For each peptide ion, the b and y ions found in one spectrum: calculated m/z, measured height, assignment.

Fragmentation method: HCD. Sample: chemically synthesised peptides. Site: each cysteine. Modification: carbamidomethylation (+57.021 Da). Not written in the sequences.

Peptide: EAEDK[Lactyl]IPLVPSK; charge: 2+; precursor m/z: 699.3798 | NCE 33
147.113[73] (y1)
201.087[14] (b2)
234.145[13] (y2)
330.130[4] (b3)
331.198[100] (y3)
430.266[11] (y4)
484.750[8] (b8^2)
640.403[67] (y6)
645.273[6] (b5)
753.487[12] (y7)
968.494[31] (b8)
1068.630[5] (y9)

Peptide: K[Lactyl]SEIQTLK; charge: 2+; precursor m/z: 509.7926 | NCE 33
147.113[59] (y1)
260.197[23] (y2)
288.155[27] (b2)
329.674[3] (b5^2)
361.245[26] (y3)
380.198[3] (b6^2)
417.198[24] (b3)
489.303[19] (y4)
530.282[9] (b4)
602.387[28] (y5)
658.341[4] (b5)
731.430[50] (y6)
818.462[100] (y7)

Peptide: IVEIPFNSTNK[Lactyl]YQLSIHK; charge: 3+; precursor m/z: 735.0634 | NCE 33
147.113[41] (y1)
213.160[100] (b2)
284.172[29] (y2)
342.202[75] (b3)
397.256[6] (y3)
484.288[18] (y4)
597.372[10] (y5)
725.430[8] (y6)
826.426[7] (y13^2)
874.952[17] (y14^2)
888.494[40] (y7)
960.509[15] (b16^2)
1202.653[14] (y9)
1390.733[14] (y11)
1504.775[7] (y12)

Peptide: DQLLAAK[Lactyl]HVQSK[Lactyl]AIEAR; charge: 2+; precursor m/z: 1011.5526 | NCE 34
175.119[17] (y1)
244.093[86] (b2)
246.156[26] (y2)
357.177[73] (b3)
375.199[13] (y3)
470.261[20] (b4)
488.283[4] (y4)
541.298[14] (b5)
559.320[11] (y5)
605.831[15] (y10^2)
612.335[11] (b6)
705.889[11] (y11^2)
741.407[10] (y12^2)
759.436[8] (y6)
776.926[11] (y13^2)
812.451[10] (b7)
833.468[9] (y14^2)
846.468[26] (y7)
890.010[11] (y15^2)
949.510[15] (b8)
954.039[4] (y16^2)
974.527[52] (y8)
1048.579[11] (b9)
1073.595[55] (y9)
1176.637[4] (b10)
1210.654[100] (y10)
1410.770[41] (y11)
1463.785[3] (b12)
1481.807[45] (y12)
1534.822[5] (b13)
1552.844[52] (y13)
1647.906[5] (b14)
1665.928[11] (y14)
1776.949[5] (b15)
1779.012[4] (y15)

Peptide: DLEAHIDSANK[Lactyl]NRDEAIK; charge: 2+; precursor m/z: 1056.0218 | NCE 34
147.113[8] (y1)
229.118[29] (b2)
260.197[8] (y2)
358.161[33] (b3)
429.198[16] (b4)
460.277[9] (y4)
566.257[95] (b5)
575.304[8] (y5)
679.341[31] (b6)
794.368[36] (b7)
826.387[9] (b14^2)
841.926[46] (y14^2)
877.445[16] (y15^2)
881.400[10] (b8)
890.908[20] (b15^2)
926.427[52] (b16^2)
941.966[12] (y16^2)
982.969[16] (b17^2)
1045.564[11] (y8)
1159.607[15] (y9)
1230.644[14] (y10)
1317.676[71] (y11)
1432.703[100] (y12)
1545.787[77] (y13)
1682.846[30] (y14)